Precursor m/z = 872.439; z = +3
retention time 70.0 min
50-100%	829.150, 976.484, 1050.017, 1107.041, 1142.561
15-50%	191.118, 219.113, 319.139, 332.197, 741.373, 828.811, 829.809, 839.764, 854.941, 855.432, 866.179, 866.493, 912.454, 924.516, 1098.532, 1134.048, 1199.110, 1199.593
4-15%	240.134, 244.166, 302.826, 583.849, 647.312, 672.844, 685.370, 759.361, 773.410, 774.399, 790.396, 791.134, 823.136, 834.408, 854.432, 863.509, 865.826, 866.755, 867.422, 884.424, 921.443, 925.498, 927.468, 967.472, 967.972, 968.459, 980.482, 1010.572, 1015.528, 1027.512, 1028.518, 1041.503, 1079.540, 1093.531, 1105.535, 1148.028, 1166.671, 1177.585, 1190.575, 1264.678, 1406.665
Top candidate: AFIANFQDNLHSVNRDLNELER, 90%
Formula: C113H175N35O37
Bond coverage: 10 of 21
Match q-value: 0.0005
Protein match: Mediator of RNA polymerase II transcription subunit 27 (Med27, Q9DB40)
What each peak is: y6 at 773.41, y11++ at 672.84, y12++ +H at 741.37, y14++ +NL at 854.94, y15++ +D at 912.45, y16++ +Q at 976.48, y17++ +F at 1050.02, y18++ +N at 1107.04, y19++ +A at 1142.56, y20++ +I at 1199.11, b2 +AF at 219.11, b3 +I at 332.20, y8-NH3 at 1027.51, y16-H2O++ at 967.47, y16-NH3++ at 967.97, y17-NH3++ at 1041.50, y18-NH3++ at 1098.53, y19-NH3++ at 1134.05, y20-NH3++ at 1190.58, b6-NH3 at 647.31, b7-H2O at 774.40, b15-H2O++ at 855.43, a2 at 191.12, precursor-NH3+++ at 866.76, y8-NH3 13C at 1028.52

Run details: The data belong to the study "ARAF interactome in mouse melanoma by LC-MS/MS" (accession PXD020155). Organism(s): Mus musculus. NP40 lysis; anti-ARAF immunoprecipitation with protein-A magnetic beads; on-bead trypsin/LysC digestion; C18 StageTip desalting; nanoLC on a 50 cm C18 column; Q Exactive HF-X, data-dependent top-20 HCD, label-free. Recorded for this sample: strain: NRAS-mutated mouse melanoma cells; material: cultured melanoma cells; medium: HAM F-12 with 10% fetal bovine serum; extract: anti-ARAF immunoprecipitation, on-bead tryptic digest. Cleavage enzyme: trypsin. Peptides were fragmented with HCD and the spectra were recorded on Q Exactive HF-X.